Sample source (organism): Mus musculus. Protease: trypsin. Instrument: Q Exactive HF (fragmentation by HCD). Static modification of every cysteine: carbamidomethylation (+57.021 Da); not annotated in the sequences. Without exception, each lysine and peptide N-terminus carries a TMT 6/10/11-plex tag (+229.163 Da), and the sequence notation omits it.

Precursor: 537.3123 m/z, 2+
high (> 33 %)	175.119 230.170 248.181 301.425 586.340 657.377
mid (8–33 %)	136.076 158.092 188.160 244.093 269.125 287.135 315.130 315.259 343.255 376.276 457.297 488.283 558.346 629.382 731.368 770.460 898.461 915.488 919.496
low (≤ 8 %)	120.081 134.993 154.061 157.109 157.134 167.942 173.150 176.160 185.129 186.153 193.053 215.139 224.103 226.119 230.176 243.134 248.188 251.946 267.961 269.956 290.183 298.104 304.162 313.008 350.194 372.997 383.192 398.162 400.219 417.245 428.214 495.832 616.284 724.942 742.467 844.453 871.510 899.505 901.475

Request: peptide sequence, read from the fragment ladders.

Precursor m/z 537.3123, charge 2+, neutral mass 1072.610 Da.

From the C-terminus, the y series, with water plus one proton (19.018) as its origin:
y1 175.119: +156.101 = R
y2 304.162: +129.043 = E
y3 417.245: +113.083 = L/I
y4 488.283: +71.038 = A
y6 731.368: +243.085 = a gap that may be D + Q, or E + N, or G + W (this step gives no order)
Mass difference, last y ion to MH+: 342.25 = L/I with the terminal +229.16

With a proton (1.007) as the starting point, the b ladder from the N-terminus reads:
b1 343.255: +342.248 = L/I with the terminal +229.16
b2 457.297: +114.042 = N
b3 586.340: +129.043 = E
b4 657.377: +71.037 = A
b5 770.460: +113.083 = L/I
b6 899.505: +129.045 = E
Subtracting water and the last b ion from MH+: 156.10 = R

The match is LNEALER (calculated mass 1072.608 Da). These steps cannot tell L from I.

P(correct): 0.95
Fragment ions: y1 = 175.12 | intact tag = 230.17 | b3 = 586.34 | b4 = 657.38 | y4 = 488.28 | int. NE = 244.09 | b2 = 457.30 | y1-NH3 = 158.09 | int. NEA = 315.13 | a3 = 558.35 | a1 = 315.26 | y6 = 731.37 | b1 = 343.26 | b5 = 770.46 | a4 = 629.38 | y2-NH3 = 287.14 | int. AL-CO = 157.13 | y2 = 304.16 | int. LE-CO = 215.14 | int. AL = 185.13 | a5 = 742.47 | a6 = 871.51 | b6 = 899.51 | y3-NH3 = 400.22 | int. LE = 243.13 | y3 = 417.25 | y1-H2O = 157.11 | int. NEAL = 428.21